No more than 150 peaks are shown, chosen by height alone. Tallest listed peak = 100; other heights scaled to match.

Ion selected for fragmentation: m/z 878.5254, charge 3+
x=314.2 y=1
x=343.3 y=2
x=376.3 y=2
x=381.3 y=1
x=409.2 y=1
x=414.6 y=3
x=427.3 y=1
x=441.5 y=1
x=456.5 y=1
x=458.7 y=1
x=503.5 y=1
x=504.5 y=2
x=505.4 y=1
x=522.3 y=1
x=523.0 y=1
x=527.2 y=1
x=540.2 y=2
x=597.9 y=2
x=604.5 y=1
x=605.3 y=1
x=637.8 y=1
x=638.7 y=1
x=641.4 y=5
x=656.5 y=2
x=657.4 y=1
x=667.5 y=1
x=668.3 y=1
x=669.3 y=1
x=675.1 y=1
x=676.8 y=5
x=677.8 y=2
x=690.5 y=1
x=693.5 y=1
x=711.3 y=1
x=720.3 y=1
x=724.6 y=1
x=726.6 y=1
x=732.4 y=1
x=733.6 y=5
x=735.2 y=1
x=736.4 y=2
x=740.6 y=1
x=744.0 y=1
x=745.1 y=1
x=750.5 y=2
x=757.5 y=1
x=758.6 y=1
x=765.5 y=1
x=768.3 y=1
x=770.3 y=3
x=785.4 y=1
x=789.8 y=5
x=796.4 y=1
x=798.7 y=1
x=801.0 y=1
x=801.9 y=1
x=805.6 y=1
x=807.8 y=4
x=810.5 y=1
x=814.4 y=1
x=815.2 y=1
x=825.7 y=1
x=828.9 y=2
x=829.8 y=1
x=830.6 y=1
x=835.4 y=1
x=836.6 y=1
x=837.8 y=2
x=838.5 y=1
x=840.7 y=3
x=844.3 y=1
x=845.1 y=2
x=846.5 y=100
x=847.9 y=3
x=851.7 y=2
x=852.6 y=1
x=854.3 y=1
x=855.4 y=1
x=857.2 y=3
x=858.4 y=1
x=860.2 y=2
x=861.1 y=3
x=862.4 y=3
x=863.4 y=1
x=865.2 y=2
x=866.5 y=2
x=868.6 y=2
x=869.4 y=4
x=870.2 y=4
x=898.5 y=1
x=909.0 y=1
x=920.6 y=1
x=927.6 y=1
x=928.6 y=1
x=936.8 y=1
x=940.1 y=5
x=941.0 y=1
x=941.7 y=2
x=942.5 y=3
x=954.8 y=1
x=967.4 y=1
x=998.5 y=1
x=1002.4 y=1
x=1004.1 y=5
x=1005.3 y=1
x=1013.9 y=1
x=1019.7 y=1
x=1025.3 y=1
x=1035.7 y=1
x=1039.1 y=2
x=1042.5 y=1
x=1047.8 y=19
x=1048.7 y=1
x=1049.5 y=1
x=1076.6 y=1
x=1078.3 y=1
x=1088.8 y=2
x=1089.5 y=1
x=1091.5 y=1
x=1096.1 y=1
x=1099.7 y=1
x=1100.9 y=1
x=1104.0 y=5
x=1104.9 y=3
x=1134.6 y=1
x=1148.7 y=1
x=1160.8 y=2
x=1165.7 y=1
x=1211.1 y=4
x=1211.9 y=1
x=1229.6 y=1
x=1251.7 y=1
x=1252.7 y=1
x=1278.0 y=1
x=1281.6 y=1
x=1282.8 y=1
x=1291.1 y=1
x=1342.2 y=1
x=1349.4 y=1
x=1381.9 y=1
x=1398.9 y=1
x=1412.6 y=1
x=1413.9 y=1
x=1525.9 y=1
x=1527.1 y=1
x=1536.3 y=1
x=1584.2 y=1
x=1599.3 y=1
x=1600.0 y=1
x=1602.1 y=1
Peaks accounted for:
mz,ion
376.3,y1
597.9,y6++
733.6,y2
840.7,y11++
940.1,y13++
1004.1,y14++
1047.8,y15++
1104.0,y16++
1211.1,y18++
Proposed sequence: LVTLISQQATLLASNEAFK[+229.1629]K[+229.1629]
Est. probability: 99%
Elemental formula: C114[13C]8H207N27[15N]2O34
Theoretical neutral mass: 2632.5569 Da
Explained intensity: 15%
Bonds covered: 9 of 19
Protein: B-cell receptor-associated protein 31 (BCAP31, P51572)
Protein positions: 119-138
Species: Homo sapiens

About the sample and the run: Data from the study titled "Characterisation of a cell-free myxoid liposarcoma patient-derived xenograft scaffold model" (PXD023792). The sample is from Homo sapiens. Sample details: material: decellularised tumour scaffold; clinical group: myxoid liposarcoma. The sample was digested using trypsin. The fragmentation method was CID, and the measurements were made on Orbitrap Fusion. The fragment scans are low resolution (about ±0.5 m/z).